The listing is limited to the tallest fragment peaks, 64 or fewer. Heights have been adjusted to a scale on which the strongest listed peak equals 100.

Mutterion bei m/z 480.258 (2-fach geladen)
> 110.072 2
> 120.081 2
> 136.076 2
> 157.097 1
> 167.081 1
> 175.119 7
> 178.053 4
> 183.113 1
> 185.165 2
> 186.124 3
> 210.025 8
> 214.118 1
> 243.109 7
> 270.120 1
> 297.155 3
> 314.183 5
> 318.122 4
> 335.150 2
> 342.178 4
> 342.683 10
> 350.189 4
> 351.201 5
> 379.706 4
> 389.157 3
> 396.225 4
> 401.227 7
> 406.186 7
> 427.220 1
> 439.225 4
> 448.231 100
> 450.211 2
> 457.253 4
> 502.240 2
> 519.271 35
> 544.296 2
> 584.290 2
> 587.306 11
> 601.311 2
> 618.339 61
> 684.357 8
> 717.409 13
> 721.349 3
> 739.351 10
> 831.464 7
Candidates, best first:
1) GANVVLAC(cam)R (99%)
Calculated mass: 958.5018 Da; Explained intensity: 42%; Backbone bonds with an ion: 6 of 8; Species: Chlamydomonas reinhardtii; Observed mass: 958.501 Da; Order not shown by the fragments: G1-N3
Peaks accounted for: y1 (175.119), NV-28 internal (186.124), NV internal (214.118), b3 (243.109), a4 (314.183), y2-17 (318.122), y2 (335.150), b4 (342.178), y3-17 (389.157), y3 (406.186), y4-17 (502.240), y4 (519.271), y5-17 (601.311), y5 (618.339), y6 (717.409)

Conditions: Taxonomy: Chlamydomonas reinhardtii. Conditions of this sample: material: isolated lipid droplets; treatment: nitrogen starvation; genotype: wild type. The protease used was trypsin. The instrument used was Q Exactive HF.